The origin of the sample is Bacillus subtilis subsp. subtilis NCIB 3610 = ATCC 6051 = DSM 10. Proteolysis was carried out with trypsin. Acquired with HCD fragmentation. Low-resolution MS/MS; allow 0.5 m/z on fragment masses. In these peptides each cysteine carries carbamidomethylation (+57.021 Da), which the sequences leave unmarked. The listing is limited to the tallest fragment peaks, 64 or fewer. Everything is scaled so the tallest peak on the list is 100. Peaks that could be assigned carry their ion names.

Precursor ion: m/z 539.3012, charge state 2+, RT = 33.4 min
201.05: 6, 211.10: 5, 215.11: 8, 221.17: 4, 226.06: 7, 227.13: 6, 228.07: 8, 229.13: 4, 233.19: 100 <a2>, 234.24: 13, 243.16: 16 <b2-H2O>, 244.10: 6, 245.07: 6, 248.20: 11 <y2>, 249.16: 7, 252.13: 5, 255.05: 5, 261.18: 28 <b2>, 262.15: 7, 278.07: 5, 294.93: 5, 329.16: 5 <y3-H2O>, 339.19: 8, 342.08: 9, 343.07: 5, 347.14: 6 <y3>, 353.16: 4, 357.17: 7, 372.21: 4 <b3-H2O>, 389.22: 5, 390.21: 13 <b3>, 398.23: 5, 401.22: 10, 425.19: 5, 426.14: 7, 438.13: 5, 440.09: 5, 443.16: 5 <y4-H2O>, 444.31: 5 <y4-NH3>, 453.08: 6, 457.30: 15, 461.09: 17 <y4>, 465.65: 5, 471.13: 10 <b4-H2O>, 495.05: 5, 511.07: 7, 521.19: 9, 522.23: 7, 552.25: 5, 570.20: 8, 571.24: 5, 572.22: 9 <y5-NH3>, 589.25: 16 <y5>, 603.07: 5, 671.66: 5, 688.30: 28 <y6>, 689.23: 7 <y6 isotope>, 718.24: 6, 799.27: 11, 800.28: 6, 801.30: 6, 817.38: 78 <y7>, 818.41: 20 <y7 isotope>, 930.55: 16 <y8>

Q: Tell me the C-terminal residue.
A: It is lysine (K).

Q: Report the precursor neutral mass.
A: It is 1076.588 Da, since (m/z − 1.00728) × 2 gives that value.

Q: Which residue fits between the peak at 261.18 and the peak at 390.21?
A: Gap of 129.03 observed, consistent with residue mass 129.04 for glutamate (E).

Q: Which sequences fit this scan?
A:
1. FLEVQNVTK (very strong)

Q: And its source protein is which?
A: Ribosome protection protein VmlR (vmlR, P39115), residues 291 to 299.